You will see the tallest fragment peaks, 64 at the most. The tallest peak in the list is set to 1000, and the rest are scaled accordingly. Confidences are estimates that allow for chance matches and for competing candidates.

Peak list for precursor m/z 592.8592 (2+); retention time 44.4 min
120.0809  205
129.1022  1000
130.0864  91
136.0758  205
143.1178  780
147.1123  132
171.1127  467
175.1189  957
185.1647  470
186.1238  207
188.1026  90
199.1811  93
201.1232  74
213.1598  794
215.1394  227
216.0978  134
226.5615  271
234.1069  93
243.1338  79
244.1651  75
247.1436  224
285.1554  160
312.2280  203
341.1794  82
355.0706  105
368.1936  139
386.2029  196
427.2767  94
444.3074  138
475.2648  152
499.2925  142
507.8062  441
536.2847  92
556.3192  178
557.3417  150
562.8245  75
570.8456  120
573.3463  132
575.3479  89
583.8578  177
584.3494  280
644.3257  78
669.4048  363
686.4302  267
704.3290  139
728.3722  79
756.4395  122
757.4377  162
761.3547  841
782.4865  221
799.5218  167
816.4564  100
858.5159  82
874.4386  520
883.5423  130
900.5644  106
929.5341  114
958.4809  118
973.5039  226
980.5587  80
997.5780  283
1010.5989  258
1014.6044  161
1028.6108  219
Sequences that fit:
* AVNTLLEIRR, 99%
Modified residues: none | Calculated mass: 1183.7037 Da | Precursor mass error: +0.1 ppm | Backbone bonds with an ion: 8 of 9 | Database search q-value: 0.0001 | Taxon: Fervidobacterium pennivorans | Order taken from the database: I8-R9
Ion assignments: 175.12 = y_1, 444.31 = y_3, 573.35 = y_4, 686.43 = y_5, 799.52 = y_6, 900.56 = y_7, 1014.60 = y_8, 507.81 = y_8++, 557.34 = y_9++, 171.11 = b_2, 285.16 = b_3, 386.20 = b_4, 499.29 = b_5, 1010.60 = b_9, 427.28 = y_3-NH3, 556.32 = y_4-NH3, 669.40 = y_5-NH3, 782.49 = y_6-NH3, 883.54 = y_7-NH3, 997.58 = y_8-NH3, 368.19 = b_4-H2O, 143.12 = a_2, 583.86 = precursor-H2O++, 584.35 = precursor-NH3++, 188.10 = NT-CO internal, 215.14 = TL internal, 216.10 = NT internal, 243.13 = LE internal
Probably mixed in: VLVIGGGDGGSVR [z=2] - 213.16 = b_2, 312.23 = b_3, 475.26 = y_5, 704.33 = y_8, 761.35 = y_9, 874.44 = y_10, 973.50 = y_11

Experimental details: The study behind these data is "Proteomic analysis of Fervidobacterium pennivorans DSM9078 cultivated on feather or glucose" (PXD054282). The specimen is from Fervidobacterium pennivorans DSM 9078. Sample conditions: strain: DSM 9078; genome: CP003260. Digestion protease: trypsin. Data acquired on Orbitrap Exploris 480.